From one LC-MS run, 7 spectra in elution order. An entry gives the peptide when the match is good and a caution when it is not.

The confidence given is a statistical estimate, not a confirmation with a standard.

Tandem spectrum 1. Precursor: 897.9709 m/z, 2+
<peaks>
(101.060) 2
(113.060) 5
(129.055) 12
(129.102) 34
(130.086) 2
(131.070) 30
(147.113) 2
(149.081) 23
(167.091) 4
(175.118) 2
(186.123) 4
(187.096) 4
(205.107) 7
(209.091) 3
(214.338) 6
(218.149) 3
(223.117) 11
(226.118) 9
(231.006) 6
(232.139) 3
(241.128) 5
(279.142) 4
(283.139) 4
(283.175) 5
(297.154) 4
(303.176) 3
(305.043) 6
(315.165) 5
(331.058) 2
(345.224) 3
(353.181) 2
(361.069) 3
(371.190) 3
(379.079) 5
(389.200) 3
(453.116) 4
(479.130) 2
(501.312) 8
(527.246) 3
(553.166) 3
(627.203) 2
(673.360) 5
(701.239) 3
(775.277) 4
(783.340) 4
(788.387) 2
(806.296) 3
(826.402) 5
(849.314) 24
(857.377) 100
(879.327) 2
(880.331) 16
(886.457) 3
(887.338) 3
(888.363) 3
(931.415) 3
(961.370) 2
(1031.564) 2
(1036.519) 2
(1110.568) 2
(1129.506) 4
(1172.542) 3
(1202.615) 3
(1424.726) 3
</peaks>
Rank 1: KDVDAAYTNKVELEAK at M+1
P(correct): 50%
Fragment matches: 129.102 = y1-H2O, 130.086 = y1-NH3, 147.113 = y1, 218.149 = y2, 226.118 = b2-H2O, 1031.564 = y9

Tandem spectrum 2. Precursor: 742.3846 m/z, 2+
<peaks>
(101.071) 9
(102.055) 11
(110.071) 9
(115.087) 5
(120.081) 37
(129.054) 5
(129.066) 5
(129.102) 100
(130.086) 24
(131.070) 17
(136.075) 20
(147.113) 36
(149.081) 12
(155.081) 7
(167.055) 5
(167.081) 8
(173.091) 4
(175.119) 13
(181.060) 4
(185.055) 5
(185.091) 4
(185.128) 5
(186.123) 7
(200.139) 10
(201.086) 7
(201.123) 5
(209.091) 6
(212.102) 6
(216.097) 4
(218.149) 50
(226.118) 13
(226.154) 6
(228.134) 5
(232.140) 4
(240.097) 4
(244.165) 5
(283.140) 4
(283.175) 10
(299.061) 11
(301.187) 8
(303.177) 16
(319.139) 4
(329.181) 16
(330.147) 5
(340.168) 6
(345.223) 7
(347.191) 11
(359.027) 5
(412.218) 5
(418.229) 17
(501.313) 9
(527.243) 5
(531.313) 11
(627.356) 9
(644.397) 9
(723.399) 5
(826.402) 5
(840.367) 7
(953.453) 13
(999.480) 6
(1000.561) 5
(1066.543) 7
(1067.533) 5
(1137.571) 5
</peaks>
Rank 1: DDPS[Dehydrated]VSKEILAEAK
P(correct): 30%
Close rivals: DDPSVS[Dehydrated]KEILAEAK (confidence 30%); DDPSVSKE[Dehydrated]ILAEAK (confidence 20%)
Fragment matches (top candidate): 102.055 = imm(E), 129.102 = y1-H2O, 130.086 = y1-NH3, 147.113 = y1, 200.139 = y2-H2O, 201.123 = y2-NH3, 218.149 = y2, 329.181 = y3-H2O, 347.191 = y3, 418.229 = y4, 531.313 = y5, 627.356 = y12²⁺, 644.397 = y6, 840.367 = b8, 953.453 = b9, 1066.543 = b10, 1137.571 = b11

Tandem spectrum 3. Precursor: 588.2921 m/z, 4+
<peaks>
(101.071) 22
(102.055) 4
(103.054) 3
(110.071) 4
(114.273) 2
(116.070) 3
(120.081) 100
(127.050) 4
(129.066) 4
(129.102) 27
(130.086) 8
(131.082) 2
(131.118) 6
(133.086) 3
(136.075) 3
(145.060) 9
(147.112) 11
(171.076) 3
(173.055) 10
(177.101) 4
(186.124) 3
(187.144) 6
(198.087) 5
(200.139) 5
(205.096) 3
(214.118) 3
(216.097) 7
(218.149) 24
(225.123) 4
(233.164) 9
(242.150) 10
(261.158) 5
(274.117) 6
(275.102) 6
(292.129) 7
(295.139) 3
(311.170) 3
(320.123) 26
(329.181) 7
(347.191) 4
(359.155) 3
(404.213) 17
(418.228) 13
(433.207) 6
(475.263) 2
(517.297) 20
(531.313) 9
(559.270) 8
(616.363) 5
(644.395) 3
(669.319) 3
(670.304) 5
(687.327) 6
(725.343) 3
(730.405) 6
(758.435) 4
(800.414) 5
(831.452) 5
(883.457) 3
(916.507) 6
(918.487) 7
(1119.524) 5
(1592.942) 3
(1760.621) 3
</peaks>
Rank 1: N[Deamidated]GFIQSLKDDPSQSTNVLGEAK at M+1
P(correct): 80%
Close rivals: N[Deamidated]GFIQSLKDDPSQ[Deamidated]STNVLGEAK (confidence 5%)
Fragment matches (top candidate): 101.071 = imm(Q), 102.055 = imm(E), 120.081 = imm(F), 129.102 = y1-H2O, 130.086 = y1-NH3, 145.060 = a2, 147.112 = y1, 173.055 = b2, 177.101 = internal GF-CO, 186.124 = internal NV-CO, 198.087 = internal QS-H2O, 200.139 = y2-H2O, 205.096 = internal GF, 214.118 = internal NV, 216.097 = internal QS, 218.149 = y2, 233.164 = internal FI-CO, 242.150 = internal IQ, 261.158 = internal FI, 292.129 = a3, 320.123 = b3, 329.181 = y3-H2O, 347.191 = y3, 359.155 = internal KDD, 404.213 = y4, 433.207 = b4, 517.297 = y5, 616.363 = y6, 730.405 = y7, 831.452 = y8, 918.487 = y9, 1119.524 = b10

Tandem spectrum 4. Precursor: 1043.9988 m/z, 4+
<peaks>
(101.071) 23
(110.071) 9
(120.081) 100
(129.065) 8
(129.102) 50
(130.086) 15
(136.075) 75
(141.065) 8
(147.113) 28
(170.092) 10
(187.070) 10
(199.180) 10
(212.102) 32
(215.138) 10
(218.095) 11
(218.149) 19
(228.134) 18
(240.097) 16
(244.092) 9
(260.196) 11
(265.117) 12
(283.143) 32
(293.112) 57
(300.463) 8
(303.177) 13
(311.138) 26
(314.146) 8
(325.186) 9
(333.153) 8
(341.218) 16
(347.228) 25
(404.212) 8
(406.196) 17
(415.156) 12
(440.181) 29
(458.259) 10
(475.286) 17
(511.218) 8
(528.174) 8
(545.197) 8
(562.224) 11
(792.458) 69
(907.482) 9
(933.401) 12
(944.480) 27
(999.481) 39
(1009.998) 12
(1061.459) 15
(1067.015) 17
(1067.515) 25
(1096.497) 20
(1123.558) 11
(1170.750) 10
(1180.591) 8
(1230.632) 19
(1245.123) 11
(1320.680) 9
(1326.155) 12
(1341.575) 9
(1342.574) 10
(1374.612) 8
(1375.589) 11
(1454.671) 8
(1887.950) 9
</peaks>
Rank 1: ADNNFNKEQQNAFYEILNMPNLNEEQRN[Deamidated]GFIQSLK at M+1
P(correct): 65%
Close rivals: ADNNFNKEQQN[Deamidated]AFYEILNMPNLNEEQRN[Deamidated]GFIQSLK (confidence 15%)
Fragment matches (top candidate): 101.071 = imm(Q), 120.081 = imm(F), 129.102 = y1-H2O, 130.086 = y1-NH3, 136.075 = imm(Y), 147.113 = y1, 187.070 = b2, 212.102 = internal PN, 228.134 = internal LN, 244.092 = internal NE, 260.196 = y2, 265.117 = internal YE-CO, 283.143 = internal FY-CO, 293.112 = internal YE, 311.138 = internal FY, 314.146 = internal QNA, 325.186 = internal PNL, 333.153 = internal NAF, 341.218 = internal ILN, 347.228 = y3, 406.196 = internal YEI, 415.156 = b4, 440.181 = internal FYE, 458.259 = y4-NH3, 475.286 = y4, 511.218 = internal AFYE, 545.197 = b5-NH3, 562.224 = b5, 792.458 = y7, 907.482 = y8, 933.401 = b8, 944.480 = y16²⁺, 1009.998 = y17²⁺, 1061.459 = b9, 1067.015 = y18²⁺, 1067.515 = y18²⁺+i, 1123.558 = y19²⁺, 1320.680 = y11, 1326.155 = y22²⁺, 1887.950 = y16

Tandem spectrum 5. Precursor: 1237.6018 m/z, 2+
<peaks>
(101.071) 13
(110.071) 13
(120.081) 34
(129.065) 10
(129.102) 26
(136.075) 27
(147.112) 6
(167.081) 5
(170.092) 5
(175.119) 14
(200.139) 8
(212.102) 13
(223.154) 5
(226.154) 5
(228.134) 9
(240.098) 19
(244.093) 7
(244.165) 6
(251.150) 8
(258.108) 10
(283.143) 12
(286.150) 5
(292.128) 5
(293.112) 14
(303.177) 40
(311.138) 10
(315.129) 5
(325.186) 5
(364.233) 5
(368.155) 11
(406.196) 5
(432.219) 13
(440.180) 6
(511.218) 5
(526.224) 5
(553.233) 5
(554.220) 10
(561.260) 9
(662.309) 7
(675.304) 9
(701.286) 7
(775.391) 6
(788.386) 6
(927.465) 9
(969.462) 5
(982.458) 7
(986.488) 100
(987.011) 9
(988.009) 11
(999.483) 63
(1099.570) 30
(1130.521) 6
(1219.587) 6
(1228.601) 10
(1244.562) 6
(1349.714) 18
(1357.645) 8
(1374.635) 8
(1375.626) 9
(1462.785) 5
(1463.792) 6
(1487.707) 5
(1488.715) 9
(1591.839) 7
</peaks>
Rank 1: EQQN[Deamidated]AFYEILHLPNLTEEQR at M+1
P(correct): 90%
Share of listed intensity explained: 71%
Fragment matches: 101.071 = imm(Q), 110.071 = imm(H), 120.081 = imm(F), 136.075 = imm(Y), 175.119 = y1, 200.139 = internal NL-CO, 212.102 = internal PN, 223.154 = internal LH-CO, 228.134 = internal NL, 240.098 = b2-H2O, 244.093 = internal QN[Deamidated], 251.150 = internal LH, 258.108 = b2, 283.143 = internal FY-CO, 286.150 = y2-NH3, 293.112 = internal YE, 303.177 = y2, 311.138 = internal FY, 315.129 = internal QN[Deamidated]A, 325.186 = internal LPN, 364.233 = internal ILH, 368.155 = b3-H2O, 406.196 = internal YEI, 432.219 = y3, 440.180 = internal FYE, 511.218 = internal AFYE, 554.220 = b5-H2O, 561.260 = y4, 662.309 = y5, 701.286 = b6-H2O, 775.391 = y6, 969.462 = y8-NH3, 986.488 = y8, 987.011 = y16²⁺, 1099.570 = y9, 1349.714 = y11, 1374.635 = b11, 1462.785 = y12, 1463.792 = y12+i, 1487.707 = b12, 1488.715 = b12+i, 1591.839 = y13

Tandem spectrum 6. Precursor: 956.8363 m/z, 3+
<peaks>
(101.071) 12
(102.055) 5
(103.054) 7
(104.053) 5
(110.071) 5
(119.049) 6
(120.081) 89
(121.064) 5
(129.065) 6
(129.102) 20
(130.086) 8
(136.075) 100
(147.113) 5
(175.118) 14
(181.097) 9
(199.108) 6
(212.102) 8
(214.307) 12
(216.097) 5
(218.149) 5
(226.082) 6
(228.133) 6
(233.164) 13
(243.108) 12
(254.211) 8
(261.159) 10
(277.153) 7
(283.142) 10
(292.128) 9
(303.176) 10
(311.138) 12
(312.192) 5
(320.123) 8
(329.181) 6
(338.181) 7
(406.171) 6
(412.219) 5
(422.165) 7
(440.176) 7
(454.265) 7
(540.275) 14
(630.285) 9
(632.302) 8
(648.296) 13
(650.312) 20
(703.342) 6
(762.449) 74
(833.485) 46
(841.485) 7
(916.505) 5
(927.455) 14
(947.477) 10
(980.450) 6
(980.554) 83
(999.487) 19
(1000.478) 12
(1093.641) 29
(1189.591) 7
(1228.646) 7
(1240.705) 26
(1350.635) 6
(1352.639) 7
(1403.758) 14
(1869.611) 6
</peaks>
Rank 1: SSKDPLPTVNQYLYFLFAPTLIYR, carrying a sodium ion in place of a proton (+21.982 Da) at an undetermined site
P(correct): 90%
Fragment matches: 101.071 = imm(Q), 120.081 = imm(F), 136.075 = imm(Y), 175.118 = y1, 181.097 = internal PT-H2O, 199.108 = internal PT, 233.164 = internal FL-CO, 243.108 = internal NQ, 261.159 = internal FL, 277.153 = internal YL, 283.142 = internal YF-CO, 292.128 = internal QY, 311.138 = internal YF, 312.192 = internal LPT, 338.181 = y2, 406.171 = internal NQY, 412.219 = internal PTVN, 422.165 = b4-H2O, 440.176 = b4, 540.275 = internal PTVNQ, 632.302 = b6-H2O, 650.312 = b6, 703.342 = internal PTVNQY, 762.449 = y6, 833.485 = y7, 947.477 = b9, 980.554 = y8, 1093.641 = y9, 1240.705 = y10, 1352.639 = b12, 1403.758 = y11

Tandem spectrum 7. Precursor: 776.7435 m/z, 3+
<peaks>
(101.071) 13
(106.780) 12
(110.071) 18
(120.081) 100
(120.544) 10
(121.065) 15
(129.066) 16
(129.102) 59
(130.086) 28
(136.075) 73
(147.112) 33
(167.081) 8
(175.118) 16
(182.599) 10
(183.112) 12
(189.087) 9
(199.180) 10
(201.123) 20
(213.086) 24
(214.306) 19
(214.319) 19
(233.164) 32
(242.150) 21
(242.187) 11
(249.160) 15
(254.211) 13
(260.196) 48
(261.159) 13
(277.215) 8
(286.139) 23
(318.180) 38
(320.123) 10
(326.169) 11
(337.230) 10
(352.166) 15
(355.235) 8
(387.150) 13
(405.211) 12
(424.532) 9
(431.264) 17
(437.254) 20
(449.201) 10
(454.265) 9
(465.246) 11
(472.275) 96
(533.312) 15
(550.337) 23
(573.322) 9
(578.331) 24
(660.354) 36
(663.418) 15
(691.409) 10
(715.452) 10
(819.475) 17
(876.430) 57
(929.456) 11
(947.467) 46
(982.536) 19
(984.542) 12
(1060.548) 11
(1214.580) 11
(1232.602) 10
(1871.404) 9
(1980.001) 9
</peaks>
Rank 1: LFGFLLQYIGDLATDSTPDLK at M+1
P(correct): 99%
Share of listed intensity explained: 76%
Fragment matches: 101.071 = imm(Q), 120.081 = imm(F), 129.102 = y1-H2O, 130.086 = y1-NH3, 136.075 = imm(Y), 147.112 = y1, 189.087 = internal ST, 213.086 = internal PD, 233.164 = a2, 242.150 = internal LQ, 242.187 = y2-H2O, 260.196 = y2, 261.159 = b2, 286.139 = internal IGD, 318.180 = b3, 326.169 = internal PDL, 352.166 = internal FGF, 355.235 = internal LLQ, 405.211 = internal LQY, 431.264 = internal GFLL, 437.254 = a4, 449.201 = internal YIGD, 454.265 = y4-H2O, 465.246 = b4, 472.275 = y4, 550.337 = a5, 573.322 = y5, 578.331 = b5, 660.354 = y6, 663.418 = a6, 691.409 = b6, 819.475 = b7, 876.430 = y8, 929.456 = y9-H2O, 947.467 = y9, 982.536 = b8, 1060.548 = y10, 1214.580 = y12-H2O, 1232.602 = y12

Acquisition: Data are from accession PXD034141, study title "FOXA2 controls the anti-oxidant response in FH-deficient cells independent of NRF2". Sample origin: Mus musculus. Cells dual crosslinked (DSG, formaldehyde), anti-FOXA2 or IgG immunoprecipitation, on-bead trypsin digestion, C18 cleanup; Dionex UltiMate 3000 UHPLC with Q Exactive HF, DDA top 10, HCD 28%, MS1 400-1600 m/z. Recorded for this sample: strain: Fh1fl/fl cell line; material: cells; genotype: wild type (Fh1 floxed); time: 48 hours culture; extract: RIME immunoprecipitation, on-bead tryptic digest. For digestion, trypsin was used. Which instrument and fragmentation? Q Exactive HF and HCD.